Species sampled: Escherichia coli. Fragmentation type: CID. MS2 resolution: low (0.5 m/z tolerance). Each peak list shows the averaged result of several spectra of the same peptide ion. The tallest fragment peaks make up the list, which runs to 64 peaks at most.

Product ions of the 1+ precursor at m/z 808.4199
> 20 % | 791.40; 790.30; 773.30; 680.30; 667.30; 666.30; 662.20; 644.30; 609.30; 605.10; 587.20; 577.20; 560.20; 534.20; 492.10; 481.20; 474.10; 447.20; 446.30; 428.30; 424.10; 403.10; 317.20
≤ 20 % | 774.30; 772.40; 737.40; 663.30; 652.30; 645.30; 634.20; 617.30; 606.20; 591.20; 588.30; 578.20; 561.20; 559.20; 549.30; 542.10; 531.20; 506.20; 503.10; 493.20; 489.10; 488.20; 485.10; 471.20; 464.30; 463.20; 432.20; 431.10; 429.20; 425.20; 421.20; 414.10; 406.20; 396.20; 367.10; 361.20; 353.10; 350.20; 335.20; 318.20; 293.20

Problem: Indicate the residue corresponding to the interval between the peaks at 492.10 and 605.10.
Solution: The gap comes to 113.00. The residue that fits is leucine or isoleucine (L/I), residue mass 113.08.

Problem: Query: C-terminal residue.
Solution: Lysine (K)

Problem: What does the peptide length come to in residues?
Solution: Residues: 8.

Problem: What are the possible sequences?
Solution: AAGYELGK, 99%

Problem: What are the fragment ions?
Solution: 317.20: y3, 428.30: y4-18, 446.30: y4, 474.10: b5-18, 492.10: b5, 493.20: b5+i, 577.20: a6, 587.20: b6-18, 588.30: b6-18+i, 605.10: b6, 606.20: b6+i, 609.30: y5, 644.30: b7-18, 645.30: b7-18+i, 662.20: b7, 663.30: b7+i, 666.30: y6, 667.30: y6+i, 737.40: y7, 790.30: p-18